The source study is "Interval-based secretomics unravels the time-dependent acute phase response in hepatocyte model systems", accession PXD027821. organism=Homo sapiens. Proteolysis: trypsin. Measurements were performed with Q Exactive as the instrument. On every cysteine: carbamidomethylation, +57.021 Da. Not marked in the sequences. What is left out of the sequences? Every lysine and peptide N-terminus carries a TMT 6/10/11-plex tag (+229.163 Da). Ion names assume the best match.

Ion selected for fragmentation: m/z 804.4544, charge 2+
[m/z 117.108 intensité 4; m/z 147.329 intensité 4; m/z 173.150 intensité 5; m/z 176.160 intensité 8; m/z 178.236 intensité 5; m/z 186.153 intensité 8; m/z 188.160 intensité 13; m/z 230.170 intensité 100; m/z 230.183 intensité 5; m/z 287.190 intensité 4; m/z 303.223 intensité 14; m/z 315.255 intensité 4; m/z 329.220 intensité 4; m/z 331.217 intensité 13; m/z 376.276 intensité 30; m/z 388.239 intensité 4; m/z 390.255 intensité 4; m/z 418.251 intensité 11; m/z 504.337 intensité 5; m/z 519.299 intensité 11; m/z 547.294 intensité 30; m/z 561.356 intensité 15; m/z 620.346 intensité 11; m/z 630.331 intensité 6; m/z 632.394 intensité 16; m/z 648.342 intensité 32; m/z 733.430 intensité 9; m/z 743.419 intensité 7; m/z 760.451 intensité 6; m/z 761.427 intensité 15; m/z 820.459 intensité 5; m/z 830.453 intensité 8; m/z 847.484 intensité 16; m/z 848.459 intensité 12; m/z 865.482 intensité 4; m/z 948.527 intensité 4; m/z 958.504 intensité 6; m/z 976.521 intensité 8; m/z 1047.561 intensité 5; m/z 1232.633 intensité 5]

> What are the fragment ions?
- 376.276: y_1 +K
- 504.337: y_2 +Q
- 561.356: y_3 +G
- 632.394: y_4 +A
- 760.451: y_5 +Q
- 847.484: y_6 +S
- 331.217: b_1 +T
- 418.251: b_2 +S
- 547.294: b_3 +E
- 648.342: b_4 +T
- 761.427: b_5 +L
- 848.459: b_6 +S
- 976.521: b_7 +Q
- 1047.561: b_8 +A
- 1232.633: b_10 +GQ
- 630.331: b_4-H2O
- 743.419: b_5-H2O
- 830.453: b_6-H2O
- 958.504: b_7-H2O
- 303.223: a_1
- 390.255: a_2
- 519.299: a_3
- 620.346: a_4
- 733.430: a_5
- 820.459: a_6
- 948.527: a_7
- 230.170: intact tag

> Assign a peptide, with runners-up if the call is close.
1. TSETLSQAGQK, 99%

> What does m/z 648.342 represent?
m/z: 648.342 | Ion: b_4 | Description: the first 4 residues (TSET), charge 1+

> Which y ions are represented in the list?
y1, y2, y3, y4, y5 and y6.

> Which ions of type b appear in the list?
b1, b2, b3, b4, b5, b6, b7, b8 and b10.